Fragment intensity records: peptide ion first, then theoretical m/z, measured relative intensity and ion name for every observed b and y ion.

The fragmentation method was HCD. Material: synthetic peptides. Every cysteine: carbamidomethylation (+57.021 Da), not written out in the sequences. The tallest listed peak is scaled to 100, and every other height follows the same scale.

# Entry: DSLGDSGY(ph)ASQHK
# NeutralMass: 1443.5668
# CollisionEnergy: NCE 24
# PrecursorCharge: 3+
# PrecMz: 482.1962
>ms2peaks
• 147.113 — 2.0 y1
• 203.066 — 14.0 b2
• 284.172 — 1.0 y2
• 373.172 — 1.0 b4
• 435.679 — 5.0 y7(2+)
• 479.195 — 21.0 y8(2+)
• 499.262 — 3.0 y4
• 536.708 — 12.0 y9(2+)
• 565.219 — 100.0 y10(2+)
• 570.299 — 4.0 y5
• 621.761 — 54.0 y11(2+)
• 665.277 — 1.0 y12(2+)
• 813.329 — 1.0 y6
• 870.351 — 3.0 y7
• 957.383 — 3.0 y8

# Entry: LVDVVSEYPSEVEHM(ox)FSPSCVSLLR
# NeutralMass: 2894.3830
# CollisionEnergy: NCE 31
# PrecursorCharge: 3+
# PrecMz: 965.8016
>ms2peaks
• 175.119 — 21.0 y1
• 213.160 — 36.0 b2
• 288.203 — 7.0 y2
• 328.187 — 100.0 b3
• 427.255 — 40.0 b4
• 488.319 — 8.0 y4
• 526.324 — 6.0 b5
• 587.388 — 4.0 y5
• 725.352 — 7.0 y12(2+)
• 747.418 — 4.0 y6
• 839.408 — 5.0 y14(2+)
• 903.929 — 4.0 y15(2+)
• 931.503 — 34.0 y8
• 947.445 — 4.0 y16(2+)
• 995.972 — 44.0 y17(2+)
• 1018.535 — 29.0 y9
• 1077.503 — 23.0 y18(2+)
• 1142.025 — 5.0 y19(2+)
• 1165.603 — 29.0 y10
• 1185.541 — 35.0 y20(2+)
• 1235.075 — 17.0 y21(2+)
• 1312.639 — 10.0 y11
• 1342.123 — 6.0 y23(2+)
• 1449.698 — 7.0 y12
• 1578.740 — 6.0 y13

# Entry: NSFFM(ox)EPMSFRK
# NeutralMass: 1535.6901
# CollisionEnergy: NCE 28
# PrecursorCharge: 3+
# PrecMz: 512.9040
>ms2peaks
• 147.113 — 9.0 y1
• 202.082 — 20.0 b2
• 269.161 — 2.0 y4(2+)
• 303.214 — 2.0 y2
• 349.151 — 7.0 b3
• 383.207 — 24.0 y6(2+)
• 447.729 — 6.0 y7(2+)
• 450.282 — 4.0 y3
• 496.219 — 3.0 b4
• 521.246 — 39.0 y8(2+)
• 537.314 — 20.0 y4
• 594.781 — 100.0 y9(2+)
• 668.315 — 80.0 y10(2+)
• 711.831 — 31.0 y11(2+)
• 765.408 — 44.0 y6
• 772.297 — 1.0 b6
• 894.450 — 15.0 y7
• 1041.486 — 5.0 y8
• 1188.554 — 1.0 y9

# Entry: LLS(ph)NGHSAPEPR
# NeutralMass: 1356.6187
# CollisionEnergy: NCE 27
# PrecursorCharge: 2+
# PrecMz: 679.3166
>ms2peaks
• 175.119 — 5.0 y1
• 227.175 — 5.0 b2
• 272.172 — 100.0 y2
• 394.174 — 4.0 b3
• 397.201 — 5.0 y7(2+)
• 401.214 — 2.0 y3
• 425.712 — 3.0 y8(2+)
• 482.733 — 19.0 y9(2+)
• 498.267 — 35.0 y4
• 566.233 — 20.0 y10(2+)
• 569.304 — 19.0 y5
• 622.775 — 3.0 y11(2+)
• 656.336 — 33.0 y6
• 702.297 — 7.0 b6
• 789.329 — 5.0 b7
• 793.395 — 13.0 y7
• 850.417 — 11.0 y8
• 860.366 — 6.0 b8
• 964.460 — 14.0 y9
• 1086.462 — 19.0 b10
• 1131.458 — 3.0 y10

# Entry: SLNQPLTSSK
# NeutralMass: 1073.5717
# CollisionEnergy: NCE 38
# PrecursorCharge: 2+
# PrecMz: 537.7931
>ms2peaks
• 147.113 — 23.0 y1
• 201.123 — 28.0 b2
• 234.145 — 13.0 y2
• 315.166 — 9.0 b3
• 316.684 — 4.0 y6(2+)
• 321.177 — 27.0 y3
• 422.225 — 45.0 y4
• 443.225 — 3.0 b4
• 535.309 — 13.0 y5
• 632.361 — 100.0 y6
• 760.420 — 3.0 y7
• 874.463 — 18.0 y8

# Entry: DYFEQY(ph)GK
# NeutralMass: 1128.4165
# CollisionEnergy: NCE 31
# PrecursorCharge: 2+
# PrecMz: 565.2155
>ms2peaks
• 147.113 — 8.0 y1
• 204.134 — 8.0 y2
• 279.098 — 44.0 b2
• 426.166 — 16.0 b3
• 447.164 — 33.0 y3
• 575.223 — 33.0 y4
• 704.265 — 31.0 y5
• 851.333 — 100.0 y6

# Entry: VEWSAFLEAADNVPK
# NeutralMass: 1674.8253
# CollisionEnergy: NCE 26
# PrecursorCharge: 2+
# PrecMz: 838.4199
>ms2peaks
• 147.113 — 4.0 y1
• 229.118 — 34.0 b2
• 244.166 — 100.0 y2
• 343.234 — 9.0 y3
• 415.198 — 22.0 b3
• 457.277 — 11.0 y4
• 502.230 — 17.0 b4
• 572.304 — 21.0 y5
• 573.267 — 20.0 b5
• 643.341 — 30.0 y6
• 714.378 — 54.0 y7
• 720.335 — 22.0 b6
• 724.364 — 42.0 y13(2+)
• 788.886 — 1.0 y14(2+)
• 833.419 — 14.0 b7
• 843.421 — 80.0 y8
• 956.505 — 74.0 y9
• 962.462 — 10.0 b8
• 1033.499 — 7.0 b9
• 1103.573 — 84.0 y10
• 1174.610 — 34.0 y11
• 1219.563 — 2.0 b11
• 1261.642 — 35.0 y12
• 1333.606 — 3.0 b12
• 1432.674 — 17.0 b13
• 1447.722 — 12.0 y13

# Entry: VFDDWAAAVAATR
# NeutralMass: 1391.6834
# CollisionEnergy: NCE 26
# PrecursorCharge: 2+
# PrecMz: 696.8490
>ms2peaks
• 175.119 — 5.0 y1
• 247.144 — 43.0 b2
• 276.167 — 8.0 y2
• 347.204 — 17.0 y3
• 362.171 — 19.0 b3
• 418.241 — 43.0 y4
• 458.754 — 1.0 y9(2+)
• 477.198 — 29.0 b4
• 517.309 — 33.0 y5
• 588.346 — 54.0 y6
• 647.315 — 4.0 y12(2+)
• 659.383 — 95.0 y7
• 663.277 — 14.0 b5
• 730.421 — 100.0 y8
• 734.314 — 12.0 b6
• 805.352 — 6.0 b7
• 876.389 — 6.0 b8
• 916.500 — 25.0 y9
• 975.457 — 2.0 b9
• 1031.527 — 17.0 y10
• 1146.554 — 53.0 y11
• 1293.622 — 5.0 y12

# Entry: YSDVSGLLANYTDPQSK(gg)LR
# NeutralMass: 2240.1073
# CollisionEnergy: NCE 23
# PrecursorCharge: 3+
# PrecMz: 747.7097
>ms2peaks
• 175.119 — 13.0 y1
• 251.103 — 22.0 b2
• 366.130 — 42.0 b3
• 421.746 — 44.0 y6(2+)
• 465.198 — 20.0 b4
• 479.259 — 7.0 y7(2+)
• 529.783 — 7.0 y8(2+)
• 552.230 — 9.0 b5
• 611.315 — 10.0 y9(2+)
• 617.373 — 13.0 y4
• 668.336 — 17.0 y10(2+)
• 703.855 — 29.0 y11(2+)
• 722.336 — 26.0 b7
• 760.397 — 35.0 y12(2+)
• 816.939 — 14.0 y13(2+)
• 835.420 — 9.0 b8
• 842.484 — 50.0 y6
• 845.450 — 37.0 y14(2+)
• 888.966 — 100.0 y15(2+)
• 906.457 — 16.0 b9
• 938.500 — 25.0 y16(2+)
• 957.511 — 29.0 y7
• 996.013 — 50.0 y17(2+)
• 1020.500 — 16.0 b10
• 1039.529 — 33.0 y18(2+)
• 1058.559 — 27.0 y8
• 1221.622 — 8.0 y9
• 1335.665 — 8.0 y10